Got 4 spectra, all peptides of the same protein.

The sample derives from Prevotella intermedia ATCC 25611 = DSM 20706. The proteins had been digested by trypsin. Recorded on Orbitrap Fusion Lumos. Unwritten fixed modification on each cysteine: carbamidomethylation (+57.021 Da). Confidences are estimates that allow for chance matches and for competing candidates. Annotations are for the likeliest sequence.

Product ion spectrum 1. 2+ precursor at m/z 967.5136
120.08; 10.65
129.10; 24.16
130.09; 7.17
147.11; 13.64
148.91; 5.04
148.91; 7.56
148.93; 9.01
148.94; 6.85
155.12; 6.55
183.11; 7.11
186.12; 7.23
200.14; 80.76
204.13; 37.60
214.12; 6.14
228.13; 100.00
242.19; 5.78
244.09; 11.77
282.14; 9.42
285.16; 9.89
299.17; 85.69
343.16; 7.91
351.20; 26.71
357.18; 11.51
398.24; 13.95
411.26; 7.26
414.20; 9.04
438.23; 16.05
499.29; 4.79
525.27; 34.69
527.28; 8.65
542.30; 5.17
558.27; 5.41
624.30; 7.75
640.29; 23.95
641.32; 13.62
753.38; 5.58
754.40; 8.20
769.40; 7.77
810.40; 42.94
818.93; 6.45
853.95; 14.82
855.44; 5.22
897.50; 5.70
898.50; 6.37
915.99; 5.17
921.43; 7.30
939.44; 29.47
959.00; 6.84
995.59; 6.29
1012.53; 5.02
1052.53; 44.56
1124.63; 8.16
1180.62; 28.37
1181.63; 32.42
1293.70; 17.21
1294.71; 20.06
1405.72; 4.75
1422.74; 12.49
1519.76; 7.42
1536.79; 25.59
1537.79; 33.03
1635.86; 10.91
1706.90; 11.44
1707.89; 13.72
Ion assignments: y1 +K 147.11 | y2 +G 204.13 | y3 +F 351.20 | y4 +S 438.23 | y5 +S 525.27 | y6 +D 640.29 | y7 +I 753.38 | y8 +G 810.40 | y9 +E 939.44 | y10 +L 1052.53 | y11 +K 1180.62 | y12 +L 1293.70 | y13 +E 1422.74 | y14 +N 1536.79 | y15 +V 1635.86 | y16 +A 1706.90 | y16++ 853.95 | b2 +NI 228.13 | b3 +A 299.17 | b4 +V 398.24 | b6 +NE 641.32 | b9 +LKL 995.59 | b10 +E 1124.63 | y1-H2O 129.10 | y1-NH3 130.09 | y2-H2O 186.12 | y9-H2O 921.43 | y13-NH3 1405.72 | y14-NH3 1519.76 | b3-NH3 282.14 | b6-NH3 624.30 | a2 200.14 | parent-NH3++ 959.00 | int. VN 214.12 | int. LK 242.19 | int. NE 244.09 | int. AVN 285.16 | int. VNE 343.16 | int. NEL 357.18 | int. AVNE 414.20 | imm(F) 120.08 | y11 iso1 1181.63 | y12 iso1 1294.71 | y14 iso1 1537.79 | y16 iso1 1707.89
Call: NIAVNELKLEGIDSSFGK
Estimated probability: 99%

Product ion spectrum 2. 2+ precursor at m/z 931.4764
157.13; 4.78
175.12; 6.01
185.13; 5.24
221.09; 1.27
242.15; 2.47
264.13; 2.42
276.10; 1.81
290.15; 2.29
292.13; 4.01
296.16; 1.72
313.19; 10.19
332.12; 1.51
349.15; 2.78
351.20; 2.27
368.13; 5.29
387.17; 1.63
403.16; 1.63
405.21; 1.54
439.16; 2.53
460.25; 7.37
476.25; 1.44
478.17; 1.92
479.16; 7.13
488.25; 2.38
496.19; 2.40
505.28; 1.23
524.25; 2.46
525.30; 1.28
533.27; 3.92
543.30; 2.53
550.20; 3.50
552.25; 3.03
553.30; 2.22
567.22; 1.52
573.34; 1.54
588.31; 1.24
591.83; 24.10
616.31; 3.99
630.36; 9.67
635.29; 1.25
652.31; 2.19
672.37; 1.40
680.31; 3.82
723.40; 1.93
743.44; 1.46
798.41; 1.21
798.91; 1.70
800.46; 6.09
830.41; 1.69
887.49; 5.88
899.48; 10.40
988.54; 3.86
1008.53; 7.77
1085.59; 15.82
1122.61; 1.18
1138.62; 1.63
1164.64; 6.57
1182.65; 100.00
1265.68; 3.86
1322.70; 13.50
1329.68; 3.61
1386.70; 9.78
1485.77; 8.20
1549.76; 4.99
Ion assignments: y1 +R 175.12 | y2 +D 290.15 | y4 +GI 460.25 | y5 +I 573.34 | y6 +G 630.36 | y7 +I 743.44 | y8 +G 800.46 | y9 +S 887.49 | y10 +T 988.54 | y11 +P 1085.59 | y11++ 543.30 | y12 +P 1182.65 | y12++ 591.83 | y13 +M(ox) 1329.68 | y14 +G 1386.70 | y15 +Y 1549.76 | b2 +AL 185.13 | b3 +Q 313.19 | b4 +Y 476.25 | b5 +G 533.27 | b6 +M(ox) 680.31 | y12-H2O 1164.64 | y13-CH4SO 1265.68 | y14-CH4SO 1322.70 | y15-CH4SO 1485.77 | y16-H2O++ 830.41 | b3-NH3 296.16 | b6-CH4SO 616.31 | a2 157.13 | a5 505.28 | a6 652.31 | parent-CH4SO++ 899.48 | int. YG 221.09 | int. LQ 242.15 | int. QY-CO 264.13 | int. QY 292.13 | int. QYG 349.15 | int. YGM(ox) 368.13 | int. LQY 405.21 | int. QYGM(ox) 496.19 | int. PPTSGI 553.30
Call: ALQYGM(ox)PPTSGIGIGIDR
Estimated probability: 99%

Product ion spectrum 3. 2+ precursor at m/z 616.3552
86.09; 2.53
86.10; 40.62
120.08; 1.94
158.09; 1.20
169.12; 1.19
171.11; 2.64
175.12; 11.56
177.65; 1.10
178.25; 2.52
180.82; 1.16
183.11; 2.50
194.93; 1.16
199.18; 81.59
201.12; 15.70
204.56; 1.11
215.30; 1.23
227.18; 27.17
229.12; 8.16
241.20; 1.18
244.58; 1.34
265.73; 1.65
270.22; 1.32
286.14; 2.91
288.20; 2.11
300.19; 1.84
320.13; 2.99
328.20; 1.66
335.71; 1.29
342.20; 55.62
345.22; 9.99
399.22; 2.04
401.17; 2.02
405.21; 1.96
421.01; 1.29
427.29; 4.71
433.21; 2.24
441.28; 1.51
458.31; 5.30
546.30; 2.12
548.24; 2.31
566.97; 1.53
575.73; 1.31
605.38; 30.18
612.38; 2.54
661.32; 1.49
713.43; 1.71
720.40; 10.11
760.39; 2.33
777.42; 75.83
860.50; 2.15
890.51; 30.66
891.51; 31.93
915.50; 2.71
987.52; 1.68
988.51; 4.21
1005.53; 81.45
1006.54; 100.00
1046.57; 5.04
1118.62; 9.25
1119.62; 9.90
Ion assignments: y1 +R 175.12 | y2 +I 288.20 | y3 +G 345.22 | y4 +I 458.31 | y5 +F 605.38 | y6 +D 720.40 | y7 +G 777.42 | y8 +I 890.51 | y9 +D 1005.53 | y10 +L 1118.62 | b2 +LL 227.18 | b3 +D 342.20 | y1-NH3 158.09 | y3-NH3 328.20 | y4-NH3 441.28 | y7-NH3 760.39 | y9-H2O 987.52 | y9-NH3 988.51 | a2 199.18 | int. IG 171.11 | int. LD-CO 201.12 | int. LD 229.12 | int. DIG 286.14 | int. GDF 320.13 | int. LDIG 399.22 | int. DIGD 401.17 | int. IGDF 433.21 | imm(L/I) 86.10 | imm(F) 120.08 | y8 iso1 891.51 | y9 iso1 1006.54 | y10 iso1 1119.62
Call: LLDIGDFIGIR
Estimated probability: 99%

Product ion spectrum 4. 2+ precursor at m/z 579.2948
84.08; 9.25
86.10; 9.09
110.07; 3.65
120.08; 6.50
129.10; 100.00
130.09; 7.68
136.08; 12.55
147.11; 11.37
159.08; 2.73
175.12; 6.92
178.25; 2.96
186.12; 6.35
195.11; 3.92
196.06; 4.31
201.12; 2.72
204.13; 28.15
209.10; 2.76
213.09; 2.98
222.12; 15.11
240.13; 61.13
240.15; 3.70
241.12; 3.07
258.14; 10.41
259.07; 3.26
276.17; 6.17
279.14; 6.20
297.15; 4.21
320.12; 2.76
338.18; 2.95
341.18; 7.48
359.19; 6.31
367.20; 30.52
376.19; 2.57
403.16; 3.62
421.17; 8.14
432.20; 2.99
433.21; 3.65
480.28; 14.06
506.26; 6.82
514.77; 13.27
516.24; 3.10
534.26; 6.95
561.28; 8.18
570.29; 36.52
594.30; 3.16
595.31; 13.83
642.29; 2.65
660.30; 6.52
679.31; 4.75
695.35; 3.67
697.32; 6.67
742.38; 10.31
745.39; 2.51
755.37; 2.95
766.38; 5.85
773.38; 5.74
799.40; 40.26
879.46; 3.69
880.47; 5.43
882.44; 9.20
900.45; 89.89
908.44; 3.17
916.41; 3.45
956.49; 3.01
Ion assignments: y1 +K 147.11 | y2 +G 204.13 | y3 +Y 367.20 | y4 +L 480.28 | y5 +D 595.31 | y6 +F 742.38 | y7 +G 799.40 | y8 +T 900.45 | y9++ +K 514.77 | b2 +EK 258.14 | b3 +T 359.19 | y1-H2O 129.10 | y1-NH3 130.09 | y2-H2O 186.12 | y8-H2O 882.44 | y9-NH3++ 506.26 | b2-H2O 240.13 | b2-NH3 241.12 | b3-H2O 341.18 | b6-H2O 660.30 | b7-H2O 773.38 | parent-H2O++ 570.29 | int. TG 159.08 | int. GFD 320.12 | int. FDL 376.19 | int. TGFD 421.17 | int. GFDL 433.21 | imm(K-NH3) 84.08 | imm(L/I) 86.10 | imm(F) 120.08 | imm(Y) 136.08
Call: EKTGFDLYGK
Estimated probability: 99%

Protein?
Lysine--tRNA ligase (lysS, A0A2D3L5L2).

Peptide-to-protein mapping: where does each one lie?
LLDIGDFIGIR (106-116), EKTGFDLYGK (333-342), NIAVNELKLEGIDSSFGK (349-366), ALQYGMPPTSGIGIGIDR (462-479).

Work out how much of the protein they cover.
Covered residues: 57/576 (10%).